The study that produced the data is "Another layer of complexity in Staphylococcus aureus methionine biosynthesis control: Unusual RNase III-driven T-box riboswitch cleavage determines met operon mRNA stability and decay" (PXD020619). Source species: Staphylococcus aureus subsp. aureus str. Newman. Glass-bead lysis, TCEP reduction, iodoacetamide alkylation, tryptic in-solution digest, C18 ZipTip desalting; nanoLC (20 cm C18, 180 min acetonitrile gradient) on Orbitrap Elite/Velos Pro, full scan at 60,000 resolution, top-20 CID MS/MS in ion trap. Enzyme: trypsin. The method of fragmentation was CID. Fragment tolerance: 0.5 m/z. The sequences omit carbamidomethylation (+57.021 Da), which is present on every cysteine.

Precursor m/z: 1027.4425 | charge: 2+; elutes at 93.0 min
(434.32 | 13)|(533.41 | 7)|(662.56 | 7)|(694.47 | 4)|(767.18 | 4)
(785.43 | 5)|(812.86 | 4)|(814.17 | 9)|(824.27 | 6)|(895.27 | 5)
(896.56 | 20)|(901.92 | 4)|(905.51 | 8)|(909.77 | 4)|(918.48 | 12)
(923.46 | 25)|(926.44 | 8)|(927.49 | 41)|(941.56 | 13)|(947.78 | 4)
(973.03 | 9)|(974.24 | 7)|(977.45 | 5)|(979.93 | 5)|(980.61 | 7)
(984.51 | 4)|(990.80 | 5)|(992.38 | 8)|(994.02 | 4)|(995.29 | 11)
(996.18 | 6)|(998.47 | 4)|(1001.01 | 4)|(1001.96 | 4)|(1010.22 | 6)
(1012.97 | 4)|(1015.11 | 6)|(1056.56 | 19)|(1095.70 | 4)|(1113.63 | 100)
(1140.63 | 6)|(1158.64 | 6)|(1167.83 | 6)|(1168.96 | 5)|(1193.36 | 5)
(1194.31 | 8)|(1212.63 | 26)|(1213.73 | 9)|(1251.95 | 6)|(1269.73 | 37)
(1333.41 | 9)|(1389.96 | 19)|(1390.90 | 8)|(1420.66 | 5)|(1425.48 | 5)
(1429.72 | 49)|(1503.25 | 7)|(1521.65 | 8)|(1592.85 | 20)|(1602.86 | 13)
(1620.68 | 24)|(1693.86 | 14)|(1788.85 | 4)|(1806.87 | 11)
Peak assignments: 434.32 is y3, 533.41 is y4, 662.56 is y5, 896.56 is y7, 1056.56 is y8, 1113.63 is y9, 1212.63 is y10, 1269.73 is y11, 1429.72 is y12, 1592.85 is y13, 1693.86 is y14, 927.49 is y15 2+, 785.43 is b6, 941.56 is b8, 998.47 is b9, 1158.64 is b10, 1521.65 is b13, 1620.68 is b14, 1806.87 is b15, 1095.70 is y9-H2O, 918.48 is y15-H2O 2+, 824.27 is b7-H2O, 923.46 is b8-H2O, 980.61 is b9-H2O, 1140.63 is b10-H2O, 1602.86 is b14-H2O, 1788.85 is b15-H2O, 1213.73 is y10 isotope
Peptide: TVCTYCGVGCSFEVWTK (almost certain, 99%)
PTMs: only the fixed ones | Precursor error: -1.9 ppm | Matched intensity: 69% | Cleavages seen: 13 of 16 | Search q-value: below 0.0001 | Protein: Putative formate dehydrogenase SAV2309 (SAV2309, Q931G2) | Organism: Staphylococcus aureus | Measured neutral mass: 2052.870 Da | Residues whose order the peaks leave open: T1-V2, S11-F12, T16-K17